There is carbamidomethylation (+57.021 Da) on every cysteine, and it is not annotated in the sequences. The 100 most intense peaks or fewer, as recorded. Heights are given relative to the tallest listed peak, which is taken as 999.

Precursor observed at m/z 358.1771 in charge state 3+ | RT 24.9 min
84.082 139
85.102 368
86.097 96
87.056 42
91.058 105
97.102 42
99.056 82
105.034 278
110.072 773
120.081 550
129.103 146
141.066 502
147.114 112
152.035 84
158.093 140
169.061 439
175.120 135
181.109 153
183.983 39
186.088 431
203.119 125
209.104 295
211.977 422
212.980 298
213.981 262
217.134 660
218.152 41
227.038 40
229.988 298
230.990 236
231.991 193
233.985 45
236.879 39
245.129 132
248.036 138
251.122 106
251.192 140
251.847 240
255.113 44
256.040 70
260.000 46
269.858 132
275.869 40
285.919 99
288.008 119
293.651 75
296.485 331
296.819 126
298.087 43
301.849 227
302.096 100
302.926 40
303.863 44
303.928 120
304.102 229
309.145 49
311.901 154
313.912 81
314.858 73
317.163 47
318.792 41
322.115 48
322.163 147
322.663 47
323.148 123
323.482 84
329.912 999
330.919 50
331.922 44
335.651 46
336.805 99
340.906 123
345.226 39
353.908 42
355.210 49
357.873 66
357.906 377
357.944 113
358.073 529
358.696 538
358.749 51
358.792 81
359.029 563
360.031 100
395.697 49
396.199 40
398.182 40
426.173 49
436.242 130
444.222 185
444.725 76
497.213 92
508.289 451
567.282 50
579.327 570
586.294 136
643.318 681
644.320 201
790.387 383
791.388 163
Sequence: ANPFGGSSHAK
ID confidence: 0.99
Close rivals: -
PTMs: none
Monoisotopic mass: 1071.5098 Da
Matched intensity: 30%
Cleavages seen: 7 of 10
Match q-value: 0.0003
Protein: 40S ribosomal protein S23, putative (Tc00.1047053504181.20, Q4DTQ1)
Taxon: Trypanosoma cruzi
Precursor neutral mass: 1071.509 Da
Residues whose order the peaks leave open: A1-N2, G6-S8
Identified fragments: imm. K-NH3 = 84.082, imm. N = 87.056, imm. H = 110.072, imm. F = 120.081, y1-H2O+ = 129.103, y1+ = 147.114, a2+ = 158.093, b2-NH3+ = 169.061, b2+ = 186.088, y2+ = 218.152, y6++ = 293.651, y9+++ = 296.485, y9+++ isotope = 296.819, y7++ = 322.163, y7++ isotope = 322.663, y3+ = 355.210, y8++ = 395.697, y8++ isotope = 396.199, y9++ = 444.222, y9++ isotope = 444.725, y6+ = 586.294, y7+ = 643.318, y7+ isotope = 644.320, y8+ = 790.387, y8+ isotope = 791.388

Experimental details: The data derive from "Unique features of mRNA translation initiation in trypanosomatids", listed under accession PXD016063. The study covers Leishmania tarentolae and Trypanosoma cruzi strain CL Brener. Proteins were subjected to digestion with trypsin. The peptides were measured on Q Exactive.